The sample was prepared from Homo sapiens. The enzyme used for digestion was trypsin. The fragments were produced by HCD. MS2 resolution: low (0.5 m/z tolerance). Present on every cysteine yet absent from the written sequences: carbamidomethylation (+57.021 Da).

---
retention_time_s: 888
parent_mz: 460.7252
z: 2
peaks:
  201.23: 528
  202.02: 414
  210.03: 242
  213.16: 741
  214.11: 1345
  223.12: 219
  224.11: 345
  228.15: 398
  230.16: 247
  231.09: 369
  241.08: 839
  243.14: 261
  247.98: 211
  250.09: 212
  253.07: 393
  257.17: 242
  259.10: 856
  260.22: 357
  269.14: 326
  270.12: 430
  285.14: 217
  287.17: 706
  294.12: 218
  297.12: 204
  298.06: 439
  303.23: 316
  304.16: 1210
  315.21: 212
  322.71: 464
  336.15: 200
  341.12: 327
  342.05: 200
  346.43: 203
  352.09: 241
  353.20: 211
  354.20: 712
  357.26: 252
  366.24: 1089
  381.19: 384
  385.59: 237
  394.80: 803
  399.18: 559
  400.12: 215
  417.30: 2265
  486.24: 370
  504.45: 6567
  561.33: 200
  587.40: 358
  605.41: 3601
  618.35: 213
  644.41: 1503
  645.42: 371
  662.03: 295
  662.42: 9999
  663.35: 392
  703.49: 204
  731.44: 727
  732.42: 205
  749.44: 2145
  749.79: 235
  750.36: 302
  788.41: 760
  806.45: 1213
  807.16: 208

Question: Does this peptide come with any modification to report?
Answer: None to report.

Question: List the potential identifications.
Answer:
1) GGGSGTSLER, 99%

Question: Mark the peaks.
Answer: {"662.42": "y6", "504.45": "y4", "605.41": "y5", "417.30": "y3", "749.44": "y7", "644.41": "y6-H2O", "806.45": "y8", "304.16": "y2", "366.24": "y7-H2O^2+", "259.10": "b4", "241.08": "b4-H2O", "394.80": "y8-H2O^2+", "788.41": "y8-H2O", "731.44": "y7-H2O", "287.17": "y2-NH3", "399.18": "b6-H2O", "663.35": "y6 13C", "587.40": "y5-H2O", "400.12": "b6-H2O 13C"}